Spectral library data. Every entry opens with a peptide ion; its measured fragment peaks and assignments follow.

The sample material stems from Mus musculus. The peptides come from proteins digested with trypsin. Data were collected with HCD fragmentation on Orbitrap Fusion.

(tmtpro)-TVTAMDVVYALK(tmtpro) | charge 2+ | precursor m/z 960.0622
1. (106.7278, 45)
2. (136.0761, 41) Imm-Y
3. (173.4978, 431)
4. (230.1705, 328)
5. (232.1777, 83)
6. (233.1807, 139)
7. (305.2151, 283) intact tag
8. (323.2260, 88)
9. (362.2365, 68)
10. (378.2678, 101) a1
11. (388.2526, 73)
12. (388.2891, 89)
13. (406.2633, 494) b1
14. (419.1608, 45) internal TAMD
15. (451.3211, 791) y1
16. (461.3059, 43)
17. (476.8049, 40)
18. (477.3369, 98) a2
19. (487.3222, 87) b2-18
20. (505.3320, 395) b2
21. (511.7788, 45)
22. (512.2813, 67)
23. (518.2263, 48)
24. (562.3523, 45)
25. (564.4057, 548) y2
26. (578.3853, 43) a3
27. (588.3698, 70) b3-18
28. (606.3799, 369) b3
29. (617.2993, 42)
30. (635.4427, 447) y3
31. (649.4232, 42) a4
32. (659.4067, 106) b4-18
33. (677.4174, 434) b4
34. (798.5058, 452) y4
35. (808.4586, 246) b5
36. (897.5756, 252) y5
37. (923.4846, 1000) b6
38. (951.5628, 90)
39. (994.5623, 48) a7
40. (996.6407, 149) y6
41. (1022.5524, 689) b7
42. (1093.6305, 39) a8
43. (1111.6705, 81) y7
44. (1121.6212, 536) b8
45. (1242.7070, 64) y8
46. (1243.7124, 90) y8 13C
47. (1284.6842, 206) b9
48. (1285.6865, 211) b9 13C
49. (1313.7416, 45) y9
50. (1314.7493, 85)
51. (1355.7188, 128) b10
52. (1356.7247, 216)
53. (1414.7966, 44) y10
54. (1415.7960, 105)
55. (1469.8115, 57)
56. (1514.8632, 78)
57. (1615.9237, 36)
58. (1690.9795, 36)
59. (1746.9562, 36)
60. (1757.9829, 64)
61. (1758.9805, 224)
62. (1760.9641, 71)
63. (1761.9915, 61)
64. (1762.9910, 156)
Confidence in the match: 99%

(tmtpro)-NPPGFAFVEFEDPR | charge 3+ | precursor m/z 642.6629
1. (104.0531, 23)
2. (120.0810, 474) Imm-F
3. (169.1337, 33)
4. (173.4966, 257)
5. (173.5060, 64)
6. (175.1192, 104) y1
7. (191.1178, 29) internal FA-28
8. (217.1339, 59)
9. (219.1135, 34) internal FA
10. (219.1495, 46)
11. (229.1185, 29) internal VE
12. (245.1291, 51)
13. (252.1351, 35) internal PPG
14. (254.1618, 27) y2-18
15. (255.1457, 76) y2-17
16. (258.6600, 60)
17. (272.1723, 1000) y2
18. (302.1510, 21) internal PGF
19. (305.2157, 57) intact tag
20. (307.1868, 52)
21. (335.6974, 102)
22. (346.1764, 27)
23. (371.2090, 56)
24. (386.7224, 35)
25. (386.7488, 24)
26. (388.2902, 45)
27. (395.2338, 72)
28. (409.2322, 94)
29. (418.2561, 43)
30. (418.2987, 46)
31. (419.2591, 399) b1
32. (444.7506, 48)
33. (451.3222, 57)
34. (470.2408, 61) internal PPGFA
35. (476.5706, 24)
36. (476.6516, 22)
37. (505.3339, 28)
38. (516.3129, 49) b2
39. (547.3806, 29)
40. (548.3752, 179)
41. (558.3569, 27)
42. (564.4062, 22)
43. (576.3692, 168)
44. (589.3147, 28)
45. (617.3099, 37) internal PPGFAF
46. (659.9319, 22)
47. (660.4330, 153)
48. (663.3140, 46) y5
49. (669.3824, 28)
50. (670.3870, 246) b4
51. (679.4116, 28)
52. (698.3704, 22)
53. (707.4110, 235)
54. (772.4907, 27)
55. (789.4649, 29) a5
56. (792.3547, 120) y6
57. (817.4550, 125) b5
58. (833.0164, 42)
59. (888.4932, 239) b6
60. (891.4216, 64) y7
61. (903.5322, 51)
62. (1035.5599, 54) b7
63. (1038.4937, 57) y8
64. (1848.2650, 23)
Confidence in the match: 99%

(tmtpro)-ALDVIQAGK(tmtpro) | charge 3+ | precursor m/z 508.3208
1. (101.0712, 76) Imm-Q
2. (141.5204, 12)
3. (144.6913, 12)
4. (149.5187, 15)
5. (149.5275, 16)
6. (149.5363, 21)
7. (149.5460, 48)
8. (149.5555, 72)
9. (149.5663, 119)
10. (149.5764, 61)
11. (149.5860, 38)
12. (149.5949, 19)
13. (149.6044, 18)
14. (149.6141, 16)
15. (154.0979, 28)
16. (155.0819, 38)
17. (161.3126, 14)
18. (172.1084, 24)
19. (173.4962, 27)
20. (173.5033, 19)
21. (175.1193, 16)
22. (182.0931, 14)
23. (183.0773, 23)
24. (194.6482, 20)
25. (197.1290, 14)
26. (202.6928, 16)
27. (225.1247, 16)
28. (226.1642, 43) y1^2
29. (230.1711, 40)
30. (233.1809, 30)
31. (242.1507, 52) internal IQ
32. (254.6752, 52) y2^2
33. (259.6503, 14)
34. (284.1743, 16)
35. (285.9003, 16)
36. (305.2151, 58) intact tag
37. (320.0438, 15)
38. (345.2184, 107)
39. (352.2214, 19)
40. (376.2532, 87) b1
41. (388.2894, 39)
42. (404.2829, 21)
43. (427.9428, 15)
44. (451.3220, 170) y1
45. (489.3378, 82) b2
46. (566.3494, 25)
47. (578.3782, 31)
48. (579.3810, 301) y3
49. (603.3622, 106)
50. (604.3649, 1000) b3
51. (675.4384, 82) a4
52. (689.4270, 29) y4-18
53. (690.4145, 98) y4-17
54. (694.0385, 16)
55. (702.4333, 47)
56. (703.4337, 778) b4
57. (703.5037, 30)
58. (707.4404, 85) y4
59. (788.5214, 28) a5
60. (816.5178, 157) b5
61. (826.4610, 19)
62. (841.7933, 16)
63. (961.0884, 19)
64. (1472.8816, 19)
Confidence in the match: 99%

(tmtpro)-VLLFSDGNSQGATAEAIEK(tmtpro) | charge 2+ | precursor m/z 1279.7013
1. (102.3766, 62)
2. (103.1041, 70)
3. (120.8288, 92)
4. (122.4412, 86)
5. (138.0556, 160)
6. (140.3503, 103)
7. (149.5071, 94)
8. (149.5172, 120)
9. (149.5264, 137)
10. (149.5354, 164)
11. (149.5441, 334)
12. (149.5539, 483)
13. (149.5636, 1000)
14. (149.5747, 520)
15. (149.5844, 424)
16. (149.5925, 186)
17. (149.6031, 126)
18. (149.6118, 171)
19. (173.4967, 234)
20. (220.2583, 118)
21. (230.1704, 235)
22. (237.8568, 114)
23. (252.1671, 126)
24. (305.2152, 316) intact tag
25. (317.3437, 145)
26. (376.2887, 383) a1
27. (404.2838, 637) b1
28. (414.8015, 152)
29. (435.5364, 122)
30. (451.3216, 465) y1
31. (517.3698, 585) b2
32. (535.5400, 133)
33. (580.3651, 420) y2
34. (612.2249, 126)
35. (618.5615, 154)
36. (630.4529, 379) b3
37. (693.4457, 140) y3
38. (764.4870, 212) y4
39. (777.5261, 198) b4
40. (979.5839, 362) b6
41. (1065.6066, 200) y7
42. (1150.6355, 150) b8
43. (1210.1345, 143)
44. (1214.6522, 162)
45. (1214.8750, 132)
46. (1215.6537, 185)
47. (1361.1451, 136)
48. (1586.7625, 199)
49. (1586.9740, 198)
50. (1866.1996, 145)
Confidence in the match: 99%

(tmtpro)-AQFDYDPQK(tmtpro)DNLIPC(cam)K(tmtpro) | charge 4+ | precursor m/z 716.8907
1. (120.0810, 100) Imm-F
2. (136.0758, 222) Imm-Y
3. (149.5493, 55)
4. (149.5588, 97)
5. (149.5697, 90)
6. (149.5796, 55)
7. (226.1188, 67) internal PQ
8. (230.1705, 96)
9. (233.1809, 50)
10. (263.1031, 50) internal FD
11. (279.0977, 58) internal DY
12. (305.2151, 106) intact tag
13. (343.2145, 64)
14. (352.2201, 73)
15. (354.7063, 426) y3^2
16. (376.2526, 124) b1
17. (387.2286, 134)
18. (388.2891, 132)
19. (401.7551, 59)
20. (418.2999, 59)
21. (444.2501, 104)
22. (451.3214, 441) y1
23. (486.7956, 79)
24. (500.7925, 276)
25. (503.3011, 125)
26. (504.3116, 218) b2
27. (519.3478, 64)
28. (566.3495, 145)
29. (611.3528, 201) y2
30. (620.3972, 68)
31. (623.9062, 134)
32. (651.3790, 74) b3
33. (662.3808, 71) internal K(tmtpro)DN
34. (680.4495, 87)
35. (682.0280, 86)
36. (703.4338, 148)
37. (707.4026, 60)
38. (708.4057, 1000) y3
39. (721.4433, 179)
40. (729.4132, 84)
41. (766.4078, 359) b4
42. (773.4479, 58) internal DPQK(tmtpro)
43. (790.5016, 154)
44. (802.5014, 57)
45. (820.5117, 116)
46. (821.5042, 61)
47. (844.4440, 63)
48. (851.4600, 49) b9^2
49. (887.4924, 84) internal PQK(tmtpro)DN
50. (908.9752, 86) b10^2
51. (929.4709, 77) b5
52. (948.5718, 69)
53. (959.4675, 80)
54. (965.9952, 154) b11^2
55. (994.0469, 75)
56. (994.6331, 62)
57. (996.5605, 88)
58. (1000.5725, 84) internal PQK(tmtpro)DNL
59. (1005.5948, 137)
60. (1008.5434, 81)
61. (1022.5369, 119) b12^2
62. (1030.5043, 98)
63. (1044.4983, 585) b6
64. (1200.7234, 56)
Confidence in the match: 99%

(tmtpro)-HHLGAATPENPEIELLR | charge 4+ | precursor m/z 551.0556
1. (110.0715, 386) Imm-H
2. (120.0814, 87)
3. (136.0758, 110)
4. (156.0772, 237)
5. (173.4938, 171)
6. (173.5033, 353)
7. (175.1194, 248) y1
8. (199.1080, 328) internal TP
9. (227.1032, 405) internal PE
10. (243.1347, 93) internal EI
11. (271.1761, 158) y2-17
12. (276.1731, 103)
13. (290.1709, 501) b2^2
14. (305.2149, 120) intact tag
15. (323.2276, 71)
16. (332.7154, 87)
17. (341.1463, 256) internal PEN
18. (346.7127, 248) b3^2
19. (362.2112, 123)
20. (362.2465, 136)
21. (375.2240, 360) b4^2
22. (376.2876, 69)
23. (396.7433, 78)
24. (401.2882, 181) y3
25. (404.2834, 87)
26. (410.2420, 92)
27. (410.7429, 625) b5^2
28. (426.2524, 98) y7-18^2
29. (432.2647, 164)
30. (435.2599, 422) y7^2
31. (442.2756, 351) b1
32. (446.2613, 661) b6^2
33. (451.3217, 258)
34. (474.7741, 181)
35. (476.9171, 80)
36. (487.2812, 103)
37. (487.7799, 1000) b7-18^2
38. (496.7850, 378) b7^2
39. (513.3464, 73)
40. (518.8115, 84)
41. (530.3305, 302) y4
42. (541.3433, 279)
43. (579.3343, 172) b2
44. (604.3694, 114)
45. (605.3679, 145)
46. (609.8330, 94) b9^2
47. (643.4159, 717) y5
48. (647.4418, 78)
49. (666.8564, 189) b10^2
50. (692.4189, 90) b3
51. (717.4514, 90)
52. (718.4487, 120)
53. (754.4479, 225) y6-18
54. (772.4587, 403) y6
55. (820.4836, 137) b5
56. (833.4893, 69)
57. (846.5081, 173)
58. (869.5117, 698) y7
59. (891.5148, 84) b6
60. (929.5269, 95)
61. (945.5835, 108)
62. (983.5658, 76)
63. (992.5632, 99) b7
64. (1848.4191, 91)
Confidence in the match: 99%